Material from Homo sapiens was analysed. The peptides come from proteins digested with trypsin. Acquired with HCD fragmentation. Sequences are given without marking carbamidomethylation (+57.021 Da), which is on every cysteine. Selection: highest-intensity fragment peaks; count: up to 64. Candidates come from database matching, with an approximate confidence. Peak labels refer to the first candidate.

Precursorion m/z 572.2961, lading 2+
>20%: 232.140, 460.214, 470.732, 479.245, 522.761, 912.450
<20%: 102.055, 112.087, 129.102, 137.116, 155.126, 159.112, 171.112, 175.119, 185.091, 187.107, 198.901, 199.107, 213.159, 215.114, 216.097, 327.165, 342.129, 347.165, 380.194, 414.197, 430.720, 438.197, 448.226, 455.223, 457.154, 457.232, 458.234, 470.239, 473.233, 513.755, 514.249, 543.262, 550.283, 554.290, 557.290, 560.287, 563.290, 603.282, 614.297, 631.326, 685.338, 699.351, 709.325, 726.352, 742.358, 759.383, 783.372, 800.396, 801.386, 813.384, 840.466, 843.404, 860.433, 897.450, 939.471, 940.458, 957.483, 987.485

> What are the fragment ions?
- y1 +R, 175.119
- y2 +G, 232.140
- y3 +D, 347.165
- y5 +GR, 560.287
- y6 +A, 631.326
- y8 +GA, 759.383
- y8++, 380.194
- y9 +T, 860.433
- y9++, 430.720
- y10 +P, 957.483
- y10++, 479.245
- y11++ +S, 522.761
- b2 +VS, 187.107
- b10, 912.450
- y2-NH3, 215.114
- y5-NH3, 543.262
- y6-NH3, 614.297
- y7-NH3, 685.338
- y8-NH3, 742.358
- y9-NH3, 843.404
- y10-H2O, 939.471
- y10-NH3, 940.458
- y10-H2O++, 470.239
- y10-NH3++, 470.732
- y11-H2O++, 513.755
- y11-NH3++, 514.249
- a2, 159.112
- precursor-H2O++, 563.290
- internal-PT-CO, 171.112
- internal-SP, 185.091
- internal-PT, 199.107
- internal-PTGA, 327.165
- internal-PTGAAG, 455.223
- Imm-R-NH3, 112.087

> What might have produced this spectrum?
* VSPTGAAGRDGR - firm, 99%

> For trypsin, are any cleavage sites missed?
1 (after R9).

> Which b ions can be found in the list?
b2 and b10.

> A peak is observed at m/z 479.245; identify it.
mz=479.245; ion=y10++; description=the last 10 residues (PTGAAGRDGR), charge 2+